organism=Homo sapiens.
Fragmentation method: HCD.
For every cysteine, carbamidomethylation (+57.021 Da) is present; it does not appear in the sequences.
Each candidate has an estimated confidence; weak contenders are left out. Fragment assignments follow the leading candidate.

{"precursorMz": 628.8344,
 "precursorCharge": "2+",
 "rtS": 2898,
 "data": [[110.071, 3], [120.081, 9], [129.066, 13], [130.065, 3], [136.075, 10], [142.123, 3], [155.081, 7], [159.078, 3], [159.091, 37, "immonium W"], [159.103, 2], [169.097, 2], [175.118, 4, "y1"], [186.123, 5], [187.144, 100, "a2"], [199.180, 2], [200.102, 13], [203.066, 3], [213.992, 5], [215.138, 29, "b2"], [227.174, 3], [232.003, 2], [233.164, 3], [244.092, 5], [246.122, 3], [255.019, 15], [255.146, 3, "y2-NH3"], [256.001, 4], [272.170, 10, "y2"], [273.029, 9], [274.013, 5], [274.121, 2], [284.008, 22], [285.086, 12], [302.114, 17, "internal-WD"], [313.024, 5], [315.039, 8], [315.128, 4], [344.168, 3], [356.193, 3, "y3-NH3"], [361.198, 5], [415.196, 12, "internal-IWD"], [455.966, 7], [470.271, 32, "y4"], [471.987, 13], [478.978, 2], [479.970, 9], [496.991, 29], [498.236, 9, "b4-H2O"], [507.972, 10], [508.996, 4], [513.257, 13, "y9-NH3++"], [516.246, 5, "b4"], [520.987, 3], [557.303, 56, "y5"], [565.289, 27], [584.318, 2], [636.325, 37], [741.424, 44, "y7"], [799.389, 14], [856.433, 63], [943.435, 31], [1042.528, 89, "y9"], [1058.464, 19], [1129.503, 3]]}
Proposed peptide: TIWDLASPTPR
Assignment confidence: near certain, 99%
Modified residues: none; Elemental formula: C57H89N15O17; Share of listed intensity explained: 50%; Bonds covered: 6 of 10; Protein match: Transducin-like enhancer protein 3 (TLE3, Q04726); Taxon: Homo sapiens; Neutral mass: 1255.654 Da; Residues the ladder does not order: T1-I2, W3-D4, L5-A6, P8-T9
Apparently also in the isolation window: AGADSGYAGFWR, charge 2, m/z 629.28; its peaks: b2 129.066, b3 200.102, b4 315.128, y2 361.198, y4 565.289, y5 636.325, y6 799.389, y8 943.435, y9 1058.464, y10 1129.503